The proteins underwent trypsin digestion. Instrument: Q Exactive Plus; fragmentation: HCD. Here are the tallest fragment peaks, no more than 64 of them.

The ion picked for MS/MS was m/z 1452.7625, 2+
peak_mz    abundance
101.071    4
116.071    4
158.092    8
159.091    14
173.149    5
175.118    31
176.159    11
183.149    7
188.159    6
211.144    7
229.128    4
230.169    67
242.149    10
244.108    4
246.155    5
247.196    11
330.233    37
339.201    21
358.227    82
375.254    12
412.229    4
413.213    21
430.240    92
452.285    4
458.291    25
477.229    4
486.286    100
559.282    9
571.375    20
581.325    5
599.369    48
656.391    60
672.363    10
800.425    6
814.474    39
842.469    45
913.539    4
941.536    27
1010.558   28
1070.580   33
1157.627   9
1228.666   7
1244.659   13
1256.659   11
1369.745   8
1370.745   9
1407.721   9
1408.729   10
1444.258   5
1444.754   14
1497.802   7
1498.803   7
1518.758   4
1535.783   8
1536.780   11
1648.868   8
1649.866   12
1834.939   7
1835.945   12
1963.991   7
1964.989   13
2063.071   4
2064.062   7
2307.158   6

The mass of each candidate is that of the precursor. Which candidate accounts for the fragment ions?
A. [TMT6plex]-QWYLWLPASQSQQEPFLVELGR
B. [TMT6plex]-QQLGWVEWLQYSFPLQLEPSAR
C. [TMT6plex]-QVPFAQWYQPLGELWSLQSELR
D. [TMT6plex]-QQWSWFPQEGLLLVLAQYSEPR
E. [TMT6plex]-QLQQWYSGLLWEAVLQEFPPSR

B.

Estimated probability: 0.99
What each peak is:
486.286 → b2
430.240 → y4
358.227 → b1
230.169 → cleaved tag
656.391 → b4
599.369 → b3
842.469 → b5
814.474 → a5
330.233 → a1
1070.580 → b7
175.118 → y1
1010.558 → y9
941.536 → b6
458.291 → a2
413.213 → y4-NH3
339.201 → internal PLQ
571.375 → a3
1444.754 → prec-NH3 2+ isotope
159.091 → imm W
1964.989 → y16 isotope
1244.659 → y11
1835.945 → y15 isotope
1649.866 → y14 isotope
1256.659 → b8
1536.780 → y13 isotope
1408.729 → y12 isotope
242.149 → internal QL
672.363 → y6
559.282 → y5
1370.745 → b9 isotope
1157.627 → y10
1407.721 → y12
1369.745 → b9
1648.868 → y14
1535.783 → y13
158.092 → y1-NH3
2064.062 → y17 isotope
211.144 → internal PL
1498.803 → b10 isotope
1228.666 → a8
1497.802 → b10
183.149 → internal PL-CO
1834.939 → y15
1963.991 → y16
800.425 → y7
581.325 → internal PLQLE
246.155 → y2
1444.258 → prec-NH3 2+
101.071 → imm Q
229.128 → y2-NH3
452.285 → internal PLQL
1518.758 → y13-NH3
412.229 → y4-H2O
2063.071 → y17
244.108 → internal GW
913.539 → a6